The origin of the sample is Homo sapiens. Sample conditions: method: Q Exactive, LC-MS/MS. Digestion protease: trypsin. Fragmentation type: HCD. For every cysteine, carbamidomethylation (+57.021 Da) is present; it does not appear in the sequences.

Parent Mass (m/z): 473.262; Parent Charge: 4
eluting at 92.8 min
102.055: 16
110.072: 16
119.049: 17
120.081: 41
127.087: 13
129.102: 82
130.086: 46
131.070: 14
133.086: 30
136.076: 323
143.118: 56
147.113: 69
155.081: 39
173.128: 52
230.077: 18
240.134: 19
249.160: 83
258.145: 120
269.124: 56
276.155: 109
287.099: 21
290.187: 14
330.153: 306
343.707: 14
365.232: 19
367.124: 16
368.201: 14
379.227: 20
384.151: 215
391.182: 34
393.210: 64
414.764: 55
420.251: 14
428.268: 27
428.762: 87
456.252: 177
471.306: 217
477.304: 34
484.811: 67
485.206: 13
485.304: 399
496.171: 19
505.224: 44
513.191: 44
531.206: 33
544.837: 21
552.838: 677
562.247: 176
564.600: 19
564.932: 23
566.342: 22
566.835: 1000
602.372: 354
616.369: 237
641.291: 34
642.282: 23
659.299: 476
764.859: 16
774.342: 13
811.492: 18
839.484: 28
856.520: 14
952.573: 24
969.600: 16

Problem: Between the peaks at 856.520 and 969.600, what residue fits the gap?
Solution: The gap is 113.080, which matches leucine or isoleucine (L/I), residue mass 113.084.

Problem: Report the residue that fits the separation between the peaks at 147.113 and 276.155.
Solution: Observed difference: 129.042. Matching residue: glutamate (E). Residue mass: 129.043.

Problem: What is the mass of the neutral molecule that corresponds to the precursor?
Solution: 1889.019 Da; that is (m/z − 1.00728) times 4.

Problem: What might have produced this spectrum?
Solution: YIPRRAVLYVPGNDEK
Confidence: 0.99

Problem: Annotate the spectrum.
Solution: y(1) +K (147.113); y(2) +E (276.155); y(3) +D (391.182); y(4) +N (505.224); y(5) +G (562.247); y(6) +P (659.299); y(6)++ (330.153); b(5)++ (343.707); b(6)++ +A (379.227); b(7) +V (856.520); b(7)++ (428.762); b(8) +L (969.600); b(8)++ (485.304); b(9)++ +Y (566.835); b(10)++ +V (616.369); y(1)-H2O (129.102); y(1)-NH3 (130.086); y(2)-H2O (258.145); y(6)-H2O (641.291); b(7)-NH3 (839.484); b(7)-NH3++ (420.251); b(8)-NH3 (952.573); a(2) (249.160); int(PG-CO) (127.087); int(PG) (155.081); int(ND) (230.077); int(PGN) (269.124); int(GND) (287.099); int(PGND) (384.151); int(PGNDE) (513.191); imm(E) (102.055); imm(Y) (136.076)

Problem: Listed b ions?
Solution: b5, b6, b7, b8, b9 and b10.